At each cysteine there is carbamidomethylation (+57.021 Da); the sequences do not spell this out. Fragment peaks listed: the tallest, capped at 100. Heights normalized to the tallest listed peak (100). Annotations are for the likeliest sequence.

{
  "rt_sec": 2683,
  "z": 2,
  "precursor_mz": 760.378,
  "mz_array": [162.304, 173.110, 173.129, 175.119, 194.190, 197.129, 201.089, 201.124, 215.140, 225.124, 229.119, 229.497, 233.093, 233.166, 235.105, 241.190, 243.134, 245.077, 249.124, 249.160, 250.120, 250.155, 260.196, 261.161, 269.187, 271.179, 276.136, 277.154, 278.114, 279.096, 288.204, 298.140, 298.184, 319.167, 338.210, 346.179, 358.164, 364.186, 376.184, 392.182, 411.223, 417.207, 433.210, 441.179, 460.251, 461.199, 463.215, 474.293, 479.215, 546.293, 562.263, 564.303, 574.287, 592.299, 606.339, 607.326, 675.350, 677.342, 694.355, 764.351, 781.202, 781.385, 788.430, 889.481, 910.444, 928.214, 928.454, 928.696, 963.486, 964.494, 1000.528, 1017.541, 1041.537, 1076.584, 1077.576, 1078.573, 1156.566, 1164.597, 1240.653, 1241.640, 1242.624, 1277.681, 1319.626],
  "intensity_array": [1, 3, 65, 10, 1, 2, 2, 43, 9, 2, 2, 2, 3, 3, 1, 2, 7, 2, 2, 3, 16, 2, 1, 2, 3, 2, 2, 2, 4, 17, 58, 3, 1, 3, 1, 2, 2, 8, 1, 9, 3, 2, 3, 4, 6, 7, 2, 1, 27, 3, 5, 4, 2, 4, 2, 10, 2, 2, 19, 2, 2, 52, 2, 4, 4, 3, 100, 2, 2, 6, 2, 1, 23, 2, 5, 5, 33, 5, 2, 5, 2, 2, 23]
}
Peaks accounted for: a2 (173.129) | y1 (175.119) | b2 (201.124) | internal-DI (229.119) | internal-IF-28 (233.166) | internal-LY-28 (249.160) | internal-IF (261.161) | y2-17 (271.179) | internal-LY (277.154) | internal-YD (279.096) | y2 (288.204) | b3-18 (346.179) | b3 (364.186) | internal-LYD (392.182) | internal-FGDI (433.210) | y4 (460.251) | b4 (479.215) | a5 (564.303) | b5-18 (574.287) | b5 (592.299) | y5 (607.326) | y6 (694.355) | y7 (781.385) | y8-18 (910.444) | y8 (928.454) | y9 (1041.537) | y10 (1156.566) | y11 (1319.626)
Leading candidate: SLYDIFSSFGDIR
Chance of being right: 99%
Modified residues: none | Elemental formula: C70H102N16O22 | Matched intensity: 77% | Bond coverage: 10 of 12 | Precursor neutral mass: 1518.741 Da | Stretches of unproven order: S1-L2, G10-D11

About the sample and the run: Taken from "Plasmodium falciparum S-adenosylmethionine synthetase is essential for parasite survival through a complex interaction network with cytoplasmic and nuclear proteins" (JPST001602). Recorded for this sample: organism: Plasmodium falciparum; strain: NF54; extract: streptavidin pull-down of biotinylated proteins; method: nanoLC-MS/MS Orbitrap Exploris 480 DDA positive mode. The digesting enzyme was trypsin. Fragmentation by HCD.